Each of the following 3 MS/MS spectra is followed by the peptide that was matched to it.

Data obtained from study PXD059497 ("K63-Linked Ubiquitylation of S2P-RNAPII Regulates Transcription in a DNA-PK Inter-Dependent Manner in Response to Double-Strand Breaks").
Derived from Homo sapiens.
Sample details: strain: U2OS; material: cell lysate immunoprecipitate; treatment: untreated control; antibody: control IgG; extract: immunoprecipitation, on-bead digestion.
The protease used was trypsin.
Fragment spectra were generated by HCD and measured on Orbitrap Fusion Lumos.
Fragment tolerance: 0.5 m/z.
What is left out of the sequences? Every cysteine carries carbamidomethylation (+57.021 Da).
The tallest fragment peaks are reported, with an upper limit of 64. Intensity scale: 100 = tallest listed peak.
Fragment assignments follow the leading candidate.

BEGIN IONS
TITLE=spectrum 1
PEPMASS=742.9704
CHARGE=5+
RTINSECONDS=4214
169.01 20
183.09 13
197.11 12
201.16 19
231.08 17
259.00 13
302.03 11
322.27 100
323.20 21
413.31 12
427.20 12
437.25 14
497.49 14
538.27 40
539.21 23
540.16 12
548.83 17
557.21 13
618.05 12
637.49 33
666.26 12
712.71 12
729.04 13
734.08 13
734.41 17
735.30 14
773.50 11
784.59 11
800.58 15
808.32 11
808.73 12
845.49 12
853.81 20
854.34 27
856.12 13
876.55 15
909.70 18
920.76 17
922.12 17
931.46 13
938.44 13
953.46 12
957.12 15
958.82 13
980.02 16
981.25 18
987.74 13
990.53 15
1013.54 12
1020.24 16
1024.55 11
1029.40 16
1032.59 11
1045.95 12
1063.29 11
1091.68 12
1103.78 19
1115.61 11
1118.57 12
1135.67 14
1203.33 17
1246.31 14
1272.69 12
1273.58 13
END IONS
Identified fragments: 322.27 [y(2) +FR], 437.25 [y(3) +D], 538.27 [y(4) +T], 637.49 [y(5) +V], 734.41 [y(6) +P], 1135.67 [y(19)++], 909.70 [y(23)+++], 259.00 [b(2) +EE], 773.50 [b(7)], 1115.61 [b(19)++], 427.20 [b(4)-H2O], 957.12 [b(16)-H2O++], 231.08 [a(2)]
Peptide: EEDAEKAVIDLNNRWFNGQPIHAELSPVTDFR
Confidence: high
Also possible: none in contention

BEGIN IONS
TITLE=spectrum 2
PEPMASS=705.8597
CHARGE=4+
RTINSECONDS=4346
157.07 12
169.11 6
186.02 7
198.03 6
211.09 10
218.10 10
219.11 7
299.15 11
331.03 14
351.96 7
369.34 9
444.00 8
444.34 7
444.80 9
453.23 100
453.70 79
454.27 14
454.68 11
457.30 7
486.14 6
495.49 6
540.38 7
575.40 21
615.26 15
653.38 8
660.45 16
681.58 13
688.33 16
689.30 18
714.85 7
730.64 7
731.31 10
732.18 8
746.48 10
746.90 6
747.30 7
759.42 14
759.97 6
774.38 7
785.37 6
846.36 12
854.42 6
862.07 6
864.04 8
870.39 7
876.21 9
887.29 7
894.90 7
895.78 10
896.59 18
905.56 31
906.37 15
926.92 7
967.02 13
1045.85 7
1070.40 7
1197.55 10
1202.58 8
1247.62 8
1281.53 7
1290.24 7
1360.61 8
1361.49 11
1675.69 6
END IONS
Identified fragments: 218.10 [y(2) +AK], 331.03 [y(3) +L], 905.56 [y(8)], 453.23 [y(8)++], 1247.62 [y(11) +IND], 1360.61 [y(12) +I], 746.48 [y(13)++ +M], 876.21 [y(15)++ +MK], 846.36 [y(22)+++], 1361.49 [y(24)++ +PS], 1070.40 [b(10)], 731.31 [b(13)++ +MKM], 854.42 [b(8)-NH3], 169.11 [a(2)], 906.37 [y(8) isotope]
Peptide: VPSNASWEQAMKMIINDPRYSALAK
Confidence: high
Also possible: none in contention

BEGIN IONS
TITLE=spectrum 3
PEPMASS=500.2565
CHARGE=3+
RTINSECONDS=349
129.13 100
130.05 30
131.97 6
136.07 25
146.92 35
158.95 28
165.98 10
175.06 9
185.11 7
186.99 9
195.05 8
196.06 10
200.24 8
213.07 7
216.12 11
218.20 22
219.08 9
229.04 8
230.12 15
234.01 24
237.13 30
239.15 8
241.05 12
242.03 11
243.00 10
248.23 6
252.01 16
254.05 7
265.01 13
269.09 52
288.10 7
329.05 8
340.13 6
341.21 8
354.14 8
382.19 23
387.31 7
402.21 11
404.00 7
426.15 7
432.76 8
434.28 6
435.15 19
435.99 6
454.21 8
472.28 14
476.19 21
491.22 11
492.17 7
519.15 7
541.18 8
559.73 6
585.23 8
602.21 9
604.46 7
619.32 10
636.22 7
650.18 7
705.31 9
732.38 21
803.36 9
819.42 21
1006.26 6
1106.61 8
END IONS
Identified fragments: 146.92 [y(1) +K], 218.20 [y(2) +A], 476.19 [y(4) +EE], 705.31 [y(6) +TK], 819.42 [y(7) +N], 1106.61 [y(9) +TW], 230.12 [b(2) +KT], 129.13 [y(1)-H2O], 213.07 [b(2)-NH3], 136.07 [Imm-Y], 158.95 [Imm-W]
Peptide: KTYTWNTKEEAK
Confidence: very high
Also possible: none in contention